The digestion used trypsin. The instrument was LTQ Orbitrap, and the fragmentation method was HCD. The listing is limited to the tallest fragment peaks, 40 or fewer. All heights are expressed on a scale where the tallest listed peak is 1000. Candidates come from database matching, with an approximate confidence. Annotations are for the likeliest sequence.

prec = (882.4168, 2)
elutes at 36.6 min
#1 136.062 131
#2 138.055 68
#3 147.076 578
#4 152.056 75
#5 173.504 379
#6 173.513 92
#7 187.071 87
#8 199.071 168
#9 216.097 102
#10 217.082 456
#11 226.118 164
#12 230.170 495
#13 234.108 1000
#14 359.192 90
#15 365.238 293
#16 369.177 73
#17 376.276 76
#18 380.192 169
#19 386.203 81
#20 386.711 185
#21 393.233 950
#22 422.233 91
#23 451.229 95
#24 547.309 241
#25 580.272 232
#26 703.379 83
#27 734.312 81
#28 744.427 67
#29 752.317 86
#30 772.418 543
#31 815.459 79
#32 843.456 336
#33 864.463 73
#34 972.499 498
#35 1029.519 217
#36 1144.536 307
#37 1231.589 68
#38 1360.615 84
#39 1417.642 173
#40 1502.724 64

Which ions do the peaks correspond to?
y1 147.076, y2 234.108, b1 393.233, b3 547.309, b5 772.418, b6 843.456, b7 972.499, b8 1029.519, b9 1144.536, b10 1231.589, b11 1360.615, b12 1417.642, y2-H2O 216.097, y2-NH3 217.082, y4-H2O 386.203, a1 365.238, a5 744.427, a6 815.459, int(EG) 187.071, int(PQ) 226.118, int(PGPQ) 380.192, int(PGPQA) 451.229, int(PGPQAE) 580.272, cleaved tag 230.170

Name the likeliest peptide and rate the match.
1. (tmt)-YPGPQAEGDSEGLSQ - very strong

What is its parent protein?
Chromogranin-A (CHGA, P10645), residues 194 to 208.

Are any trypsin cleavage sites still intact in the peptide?
No missed cleavages.